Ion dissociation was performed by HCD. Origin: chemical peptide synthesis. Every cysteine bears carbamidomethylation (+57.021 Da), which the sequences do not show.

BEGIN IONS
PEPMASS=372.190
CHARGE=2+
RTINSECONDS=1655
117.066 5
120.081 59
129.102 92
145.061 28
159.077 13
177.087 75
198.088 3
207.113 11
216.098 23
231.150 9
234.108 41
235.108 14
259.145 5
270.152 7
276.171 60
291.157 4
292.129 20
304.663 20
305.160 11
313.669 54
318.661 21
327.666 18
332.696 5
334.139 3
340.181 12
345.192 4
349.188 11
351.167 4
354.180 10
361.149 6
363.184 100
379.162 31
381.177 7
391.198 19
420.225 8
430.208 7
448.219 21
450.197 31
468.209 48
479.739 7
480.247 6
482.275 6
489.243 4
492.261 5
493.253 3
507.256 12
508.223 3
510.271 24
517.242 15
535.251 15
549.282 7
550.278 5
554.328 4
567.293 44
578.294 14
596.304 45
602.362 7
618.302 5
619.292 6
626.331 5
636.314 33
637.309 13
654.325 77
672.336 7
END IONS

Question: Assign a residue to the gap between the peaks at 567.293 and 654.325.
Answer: The distance between the peaks is 87.032, which fits the residue mass of serine (S), 87.032.

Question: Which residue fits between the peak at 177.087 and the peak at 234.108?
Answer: That is a gap of 57.021, so it matches glycine (G) (residue mass 57.021).

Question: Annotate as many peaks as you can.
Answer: y2 at 177.087, y3 at 234.108, y4 at 381.177, y5 at 468.209, y6 at 596.304, b2 at 276.171, b4 at 510.271, b5 at 567.293, b6 at 654.325, b6 2+ at 327.666, y2-H2O at 159.077, y3-H2O at 216.098, y5-H2O at 450.197, y6-H2O at 578.294, b2-NH3 at 259.145, b3-H2O at 345.192, b4-H2O at 492.261, b5-H2O at 549.282, b6-H2O at 636.314, b6-H2O 2+ at 318.661, a4 at 482.275, a6 at 626.331, parent-H2O 2+ at 363.184, internal GS-CO at 117.066, internal GS at 145.061, internal SF-CO at 207.113, internal SF at 235.108, internal SFG at 292.129, internal SFGS at 379.162, internal KSFG at 420.225, imm. F at 120.081

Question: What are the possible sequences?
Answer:
- FKSFGSA (99%)

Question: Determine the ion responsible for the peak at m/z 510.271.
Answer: That peak, m/z 510.271, is b4: the first 4 residues (FKSF), charge 1+.

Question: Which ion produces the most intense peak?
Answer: Ion parent-H2O 2+ is the peak at m/z 363.184: the whole peptide after loss of water.